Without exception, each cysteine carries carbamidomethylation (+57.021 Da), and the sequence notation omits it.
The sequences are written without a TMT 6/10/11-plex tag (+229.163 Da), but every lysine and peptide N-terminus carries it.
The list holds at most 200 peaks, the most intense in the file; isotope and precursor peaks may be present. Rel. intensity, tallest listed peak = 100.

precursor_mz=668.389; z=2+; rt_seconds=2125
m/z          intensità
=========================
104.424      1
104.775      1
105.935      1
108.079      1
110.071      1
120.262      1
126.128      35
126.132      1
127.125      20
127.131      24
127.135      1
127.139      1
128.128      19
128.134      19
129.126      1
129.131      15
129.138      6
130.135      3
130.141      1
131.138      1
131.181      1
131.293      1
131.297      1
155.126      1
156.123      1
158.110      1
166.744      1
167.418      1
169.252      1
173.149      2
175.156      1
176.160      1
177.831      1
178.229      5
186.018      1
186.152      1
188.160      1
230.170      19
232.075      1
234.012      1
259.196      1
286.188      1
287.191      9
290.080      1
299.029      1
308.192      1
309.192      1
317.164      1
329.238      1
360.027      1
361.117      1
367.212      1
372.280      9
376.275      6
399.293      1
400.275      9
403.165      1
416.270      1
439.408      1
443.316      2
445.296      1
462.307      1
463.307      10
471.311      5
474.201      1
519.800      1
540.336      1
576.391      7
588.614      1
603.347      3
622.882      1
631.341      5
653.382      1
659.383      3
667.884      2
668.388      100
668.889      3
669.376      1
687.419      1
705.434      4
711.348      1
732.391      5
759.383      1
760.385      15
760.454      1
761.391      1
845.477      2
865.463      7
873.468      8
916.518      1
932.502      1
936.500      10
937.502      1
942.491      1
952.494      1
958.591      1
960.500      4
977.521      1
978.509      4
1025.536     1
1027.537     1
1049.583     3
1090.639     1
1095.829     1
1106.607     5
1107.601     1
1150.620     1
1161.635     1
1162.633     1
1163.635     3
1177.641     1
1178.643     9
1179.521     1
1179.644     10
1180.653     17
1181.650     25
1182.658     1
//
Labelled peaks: 376.275 y1 +K, 463.307 y2 +S, 576.391 y3 +I, 705.434 y4 +E, 865.463 y5 +C, 936.500 y6 +A, 1049.583 y7 +I, 287.191 b1 +G, 400.275 b2 +I, 471.311 b3 +A, 631.341 b4 +C, 760.385 b5 +E, 873.468 b6 +I, 960.500 b7 +S, 445.296 y2-H2O, 687.419 y4-H2O, 942.491 b7-H2O, 259.196 a1, 372.280 a2, 443.316 a3, 603.347 a4, 732.391 a5, 845.477 a6, 932.502 a7, 659.383 precursor-H2O(2+), 668.388 precursor(2+), 232.075 internal-AC, 290.080 internal-CE, 361.117 internal-ACE, 403.165 internal-CEI, 474.201 internal-IACE, 230.170 intact tag, 126.128 tag reporter, 126.132 tag reporter, 127.125 tag reporter, 127.131 tag reporter, 127.135 tag reporter, 127.139 tag reporter, 128.128 tag reporter, 128.134 tag reporter, 129.126 tag reporter, 129.131 tag reporter, 129.138 tag reporter, 130.135 tag reporter, 130.141 tag reporter, 131.138 tag reporter, 668.889 precursor(2+)+i, 761.391 b5+i, 937.502 y6+i
Proposed sequence: GIACEISK
Probability: 99%
Not ruled out: none
Modifications: only the fixed ones
Chemical formula: C52[13C]8H104N12[15N]2O17S
Theoretical neutral mass: 1334.7634 Da
Explained intensity: 79%
Bonds covered: 7 of 7
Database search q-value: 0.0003
From protein: Complement component C9 (C9, Q62930)
Position in protein: 545-552
Precursor neutral mass: 1334.763 Da

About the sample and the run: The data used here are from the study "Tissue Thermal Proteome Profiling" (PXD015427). Material from Rattus norvegicus was analysed. Proteins were subjected to digestion with trypsin. Instrument used: Q Exactive. Fragmentation used: HCD.